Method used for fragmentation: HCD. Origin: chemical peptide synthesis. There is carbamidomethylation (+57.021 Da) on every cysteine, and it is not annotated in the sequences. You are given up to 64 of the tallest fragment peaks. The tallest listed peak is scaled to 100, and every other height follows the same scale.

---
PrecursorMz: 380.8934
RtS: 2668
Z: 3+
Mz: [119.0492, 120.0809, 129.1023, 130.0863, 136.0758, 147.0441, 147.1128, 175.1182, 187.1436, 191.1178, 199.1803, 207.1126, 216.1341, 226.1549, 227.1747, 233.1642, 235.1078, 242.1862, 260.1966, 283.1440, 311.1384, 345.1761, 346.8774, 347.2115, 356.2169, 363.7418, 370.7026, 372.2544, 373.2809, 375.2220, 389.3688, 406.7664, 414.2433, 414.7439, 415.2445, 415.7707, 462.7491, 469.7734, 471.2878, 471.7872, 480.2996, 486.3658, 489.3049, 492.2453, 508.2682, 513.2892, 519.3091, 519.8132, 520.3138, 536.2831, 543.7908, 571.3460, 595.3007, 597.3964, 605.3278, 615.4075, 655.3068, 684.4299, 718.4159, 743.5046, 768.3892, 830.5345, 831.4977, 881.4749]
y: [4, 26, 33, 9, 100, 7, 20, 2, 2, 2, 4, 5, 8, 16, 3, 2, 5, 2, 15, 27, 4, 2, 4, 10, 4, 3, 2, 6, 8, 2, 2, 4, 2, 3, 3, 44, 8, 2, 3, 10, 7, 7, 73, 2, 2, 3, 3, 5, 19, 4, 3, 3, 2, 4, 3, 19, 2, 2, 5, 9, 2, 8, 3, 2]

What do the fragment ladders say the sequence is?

From precursor m/z 380.8934 and charge 3+, the neutral mass comes to 1139.658 Da.

For the y series, read from the C-terminus and start from water plus a proton (19.018):
y1 147.1128: +128.0950 = K
y2 260.1966: +113.0838 = L/I
y3 373.2809: +113.0843 = L/I
y4 486.3658: +113.0849 = L/I
y5 615.4075: +129.0417 = E
y6 743.5046: +128.0971 = K
y7 830.5345: +87.0299 = S
From the last y ion to the intact peptide (MH+): 310.13 = a gap (could be F + Y, in either order)

The b ladder begins at 1.007 (a proton) and is read from the N-terminus:
b2 311.1384: +310.1311 = a gap (could be F + Y, in either order)
b(n) 655.3068: +344.1684 = a gap, not read here
b(n) 768.3892: +113.0824 = L/I
b(n) 881.4749: +113.0857 = L/I
Mass difference, last b ion to MH+ minus H2O: 241.18 = a gap (could be K + L/I, in either order)

Combined: [310.1311 Da]SKELLLK. These steps give only the mass of each gap. Read L as L or I.

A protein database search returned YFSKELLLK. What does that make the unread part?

Gap 310.1311 -> YF (310.132)
The whole peptide comes to 1139.659 Da, against 1139.658 measured.

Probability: 0.99
Matched peaks: {"120.0809": "Imm-F", "129.1023": "y1-H2O+", "130.0863": "y1-NH3+", "136.0758": "Imm-Y", "147.1128": "y1+", "187.1436": "y3++", "199.1803": "LL-CO internal", "207.1126": "FS-CO internal", "216.1341": "SK internal", "227.1747": "LL internal", "235.1078": "FS internal", "242.1862": "y2-H2O+", "260.1966": "y2+", "283.1440": "a2+", "311.1384": "b2+", "345.1761": "SKE internal", "356.2169": "ELL internal", "363.7418": "y6-NH3++", "372.2544": "y6++", "373.2809": "y3+", "375.2220": "precursor-NH3+++", "406.7664": "y7-H2O++", "415.7707": "y7++", "480.2996": "y8-H2O++", "486.3658": "y4+", "489.3049": "y8++", "492.2453": "FSKE internal", "597.3964": "y5-H2O+", "615.4075": "y5+", "655.3068": "b5+", "743.5046": "y6+", "768.3892": "b6+", "830.5345": "y7+", "881.4749": "b7+"}